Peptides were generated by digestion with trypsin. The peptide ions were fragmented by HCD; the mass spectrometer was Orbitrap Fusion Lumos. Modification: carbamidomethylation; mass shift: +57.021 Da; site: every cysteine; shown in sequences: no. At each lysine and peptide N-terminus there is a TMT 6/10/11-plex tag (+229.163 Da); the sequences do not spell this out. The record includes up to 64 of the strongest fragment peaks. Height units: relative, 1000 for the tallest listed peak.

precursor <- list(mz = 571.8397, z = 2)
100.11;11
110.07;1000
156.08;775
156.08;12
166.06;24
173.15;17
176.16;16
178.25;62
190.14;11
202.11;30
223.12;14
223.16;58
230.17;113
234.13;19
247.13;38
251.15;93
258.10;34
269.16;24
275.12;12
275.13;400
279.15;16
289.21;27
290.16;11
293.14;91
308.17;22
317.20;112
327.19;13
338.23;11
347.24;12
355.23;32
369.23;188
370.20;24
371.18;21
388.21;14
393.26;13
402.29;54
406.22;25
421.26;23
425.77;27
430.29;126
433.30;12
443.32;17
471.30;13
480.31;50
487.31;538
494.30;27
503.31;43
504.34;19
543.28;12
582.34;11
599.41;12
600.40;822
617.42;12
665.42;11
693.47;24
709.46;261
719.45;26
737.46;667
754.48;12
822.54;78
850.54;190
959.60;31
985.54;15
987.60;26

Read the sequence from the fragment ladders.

Precursor neutral mass is 1141.665 Da (m/z 571.8397, charge state 2+).

y series, read from the C-terminus, starting from water plus a proton (19.018):
y1 156.08: +137.06 = H
y2 293.14: +137.06 = H
y3 406.22: +113.08 = L/I
y4 543.28: +137.06 = H
Intact peptide (MH+) less the final y ion: 599.39 = a gap that this step does not resolve

The b-ion series, read from the N-terminus, with a start of 1.007 (one proton):
b1 317.20: +316.19 = S with the terminal +229.16
b2 430.29: +113.09 = L/I
b3 487.31: +57.02 = G
b4 600.40: +113.09 = L/I
b5 737.46: +137.06 = H
b6 850.54: +113.08 = L/I
b7 987.60: +137.06 = H
Delta (MH+ - H2O - last b): 137.06 = H

SIGIHLHH matches; calculated mass 1141.656 Da. Caveat: nothing in these steps tells L from I.

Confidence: 0.99
Labelled peaks:
- imm(H), 110.07
- b_4, 600.40
- y_1, 156.08
- b_5, 737.46
- b_3, 487.31
- y_2-H2O, 275.13
- a_5, 709.46
- b_6, 850.54
- b_5^2, 369.23
- b_2, 430.29
- cleaved tag, 230.17
- b_1, 317.20
- int(IH), 251.15
- y_2, 293.14
- a_6, 822.54
- int(IH-CO), 223.16
- a_2, 402.29
- a_7, 959.60
- b_7^2, 494.30
- b_6^2, 425.77
- a_1, 289.21
- b_5-H2O, 719.45
- b_7, 987.60
- y_3, 406.22
- int(IGIH), 421.26
- int(GIH), 308.17
- y_3-H2O, 388.21
- y_4, 543.28